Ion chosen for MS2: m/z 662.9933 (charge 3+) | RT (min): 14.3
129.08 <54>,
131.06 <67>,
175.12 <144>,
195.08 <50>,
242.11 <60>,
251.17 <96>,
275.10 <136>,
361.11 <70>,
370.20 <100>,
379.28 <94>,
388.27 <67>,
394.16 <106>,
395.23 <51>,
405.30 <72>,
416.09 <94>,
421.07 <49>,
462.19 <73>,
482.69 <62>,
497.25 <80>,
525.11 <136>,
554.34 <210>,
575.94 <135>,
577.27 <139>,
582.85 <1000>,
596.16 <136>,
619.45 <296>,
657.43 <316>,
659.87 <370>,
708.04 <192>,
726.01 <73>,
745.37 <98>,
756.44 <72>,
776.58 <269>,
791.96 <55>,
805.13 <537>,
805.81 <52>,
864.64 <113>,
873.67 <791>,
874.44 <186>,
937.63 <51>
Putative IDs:
- LQHGHSDRYHLTHTER - 0.99
Calculated mass: 1985.9569 Da
Precursor mass error: +0.6 ppm
Matched intensity: 60%
Backbone bonds with an ion: 9 of 15
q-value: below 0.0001
Fragment ions: 175.12 y1+, 405.30 y3+, 756.44 y6+, 708.04 y11++, 776.58 y12++, 805.13 y13++, 873.67 y14++, 582.85 y14+++, 937.63 y15++, 242.11 b2+, 379.28 b3+, 482.69 b12+++, 791.96 b13++, 525.11 y4-NH3+, 864.64 y14-H2O++, 361.11 b3-H2O+, 657.43 precursor-H2O+++

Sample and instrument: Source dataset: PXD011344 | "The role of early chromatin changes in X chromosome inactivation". The sample originates from Mus musculus. Experimental condition: strain: TX1072 female embryonic stem cell line or derived clone; material: embryonic stem cell nuclear extract; extract: anti-FLAG immunoprecipitation, on-bead digest. The protease used was trypsin. The mass spectrometer used was Orbitrap Fusion, with HCD as the fragmentation method. Fragment masses are of low resolution, good to about 0.5 m/z.